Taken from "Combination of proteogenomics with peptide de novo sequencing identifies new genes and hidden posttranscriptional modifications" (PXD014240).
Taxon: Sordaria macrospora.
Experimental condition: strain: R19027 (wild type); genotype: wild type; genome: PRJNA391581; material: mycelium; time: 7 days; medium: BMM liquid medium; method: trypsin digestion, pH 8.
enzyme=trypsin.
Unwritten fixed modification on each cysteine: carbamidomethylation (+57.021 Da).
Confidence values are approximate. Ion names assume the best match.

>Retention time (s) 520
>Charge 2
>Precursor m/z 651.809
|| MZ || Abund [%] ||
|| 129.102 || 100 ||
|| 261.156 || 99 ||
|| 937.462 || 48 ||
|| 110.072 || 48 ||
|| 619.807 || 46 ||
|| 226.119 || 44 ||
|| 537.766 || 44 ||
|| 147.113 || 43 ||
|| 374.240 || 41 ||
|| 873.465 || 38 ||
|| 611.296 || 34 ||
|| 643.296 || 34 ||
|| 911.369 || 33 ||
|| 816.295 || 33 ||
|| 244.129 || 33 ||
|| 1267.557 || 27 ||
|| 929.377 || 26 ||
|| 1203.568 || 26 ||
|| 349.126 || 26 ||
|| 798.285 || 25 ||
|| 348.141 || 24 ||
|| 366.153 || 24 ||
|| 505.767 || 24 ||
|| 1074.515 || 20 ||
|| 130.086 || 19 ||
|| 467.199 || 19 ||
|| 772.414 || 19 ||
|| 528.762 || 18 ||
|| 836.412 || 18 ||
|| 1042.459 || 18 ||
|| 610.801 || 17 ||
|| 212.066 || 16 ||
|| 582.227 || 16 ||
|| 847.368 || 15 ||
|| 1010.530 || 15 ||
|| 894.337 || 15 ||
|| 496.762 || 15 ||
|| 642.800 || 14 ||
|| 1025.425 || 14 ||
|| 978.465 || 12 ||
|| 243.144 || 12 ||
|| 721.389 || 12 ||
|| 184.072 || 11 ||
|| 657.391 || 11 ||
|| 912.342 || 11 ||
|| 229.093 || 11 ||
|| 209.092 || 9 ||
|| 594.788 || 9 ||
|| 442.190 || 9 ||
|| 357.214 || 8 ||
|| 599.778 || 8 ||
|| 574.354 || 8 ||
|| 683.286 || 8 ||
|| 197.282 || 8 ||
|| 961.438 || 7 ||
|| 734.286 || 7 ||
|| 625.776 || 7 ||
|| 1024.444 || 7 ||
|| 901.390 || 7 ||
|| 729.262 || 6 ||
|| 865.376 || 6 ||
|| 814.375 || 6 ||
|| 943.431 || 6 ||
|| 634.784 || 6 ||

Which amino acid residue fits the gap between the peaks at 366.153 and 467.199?
Peak-to-peak difference 101.046; matches threonine (T), residue mass 101.048.

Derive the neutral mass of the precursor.
1301.603 Da, calculated as (m/z − 1.00728) × 2.

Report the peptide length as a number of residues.
Peptide length = 11 residues.

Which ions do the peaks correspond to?
y1 = 147.113, y2 = 261.156, y3 = 374.240, y5 = 574.354, y6 = 721.389, y7 = 836.412, y8 = 937.462, y9 = 1074.515, y9++ = 537.766, y10++ = 594.788, b2 = 229.093, b3 = 366.153, b4 = 467.199, b5 = 582.227, b6 = 729.262, b7 = 816.295, b8 = 929.377, b9 = 1042.459, y1-H2O = 129.102, y1-NH3 = 130.086, y2-H2O = 243.144, y2-NH3 = 244.129, y3-NH3 = 357.214, y6-CH4SO = 657.391, y7-CH4SO = 772.414, y8-CH4SO = 873.465, y9-CH4SO = 1010.530, y9-CH4SO++ = 505.767, y9-H2O++ = 528.762, b2-NH3 = 212.066, b3-H2O = 348.141, b3-NH3 = 349.126, b7-H2O = 798.285, b8-CH4SO = 865.376, b8-H2O = 911.369, b8-NH3 = 912.342, b9-CH4SO = 978.465, b9-H2O = 1024.444, b9-NH3 = 1025.425, precursor-CH4SO++ = 619.807, precursor-H2O++ = 642.800, precursor-NH3++ = 643.296, immonium H = 110.072

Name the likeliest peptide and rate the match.
NNHTDM(ox)SILNK (99%)

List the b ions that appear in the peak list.
b2, b3, b4, b5, b6, b7, b8 and b9.

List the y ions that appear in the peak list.
y1, y2, y3, y5, y6, y7, y8, y9 and y10.

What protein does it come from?
26S proteasome regulatory subunit RPN2 (SMACR_08623, A0A8S8ZDR2), residues 419 to 429.

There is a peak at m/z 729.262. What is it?
The m/z 729.262 peak is b6, meaning the first 6 residues (NNHTDM), charge 1+.